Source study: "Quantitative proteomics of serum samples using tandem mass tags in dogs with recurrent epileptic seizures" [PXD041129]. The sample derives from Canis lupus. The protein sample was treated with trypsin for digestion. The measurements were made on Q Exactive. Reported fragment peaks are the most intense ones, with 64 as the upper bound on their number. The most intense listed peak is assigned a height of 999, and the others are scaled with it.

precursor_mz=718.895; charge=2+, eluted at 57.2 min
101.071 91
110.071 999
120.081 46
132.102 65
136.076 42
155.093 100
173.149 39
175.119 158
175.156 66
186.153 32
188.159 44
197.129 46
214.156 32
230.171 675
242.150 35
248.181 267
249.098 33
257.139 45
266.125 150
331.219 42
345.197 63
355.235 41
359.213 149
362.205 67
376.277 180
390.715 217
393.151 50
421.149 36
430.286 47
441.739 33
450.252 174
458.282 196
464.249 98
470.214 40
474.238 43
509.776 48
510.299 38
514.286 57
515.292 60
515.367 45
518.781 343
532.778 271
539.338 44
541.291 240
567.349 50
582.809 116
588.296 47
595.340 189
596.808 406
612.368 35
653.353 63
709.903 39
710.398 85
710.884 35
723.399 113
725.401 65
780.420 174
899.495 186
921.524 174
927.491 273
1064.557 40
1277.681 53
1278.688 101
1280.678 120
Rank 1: (tmt)-EVHQGFHQLL
Match probability: 0.99
Competing matches: none close
Modifications: a TMT 6/10/11-plex tag on the N-terminus; Chemical formula: C63[13C]4H102N17[15N]O17; Matched intensity: 60%; Bonds covered: 9 of 9; Observed mass: 1435.775 Da; Peptide ends: one end was not made by the enzyme
Explained peaks: y1 = 132.102, y4 = 510.299, b1 = 359.213, b2 = 458.282, b3 = 595.340, b4 = 723.399, b5 = 780.420, b5++ = 390.715, b6 = 927.491, b6++ = 464.249, b7 = 1064.557, b7++ = 532.778, b8++ = 596.808, b9++ = 653.353, y3-H2O = 355.235, b8-NH3++ = 588.296, a1 = 331.219, a2 = 430.286, a3 = 567.349, a6 = 899.495, internal QL-CO = 214.156, internal QL = 242.150, internal HQ = 266.125, internal HQGF = 470.214, immonium Q = 101.071, immonium H = 110.071, immonium F = 120.081, tag ion = 230.171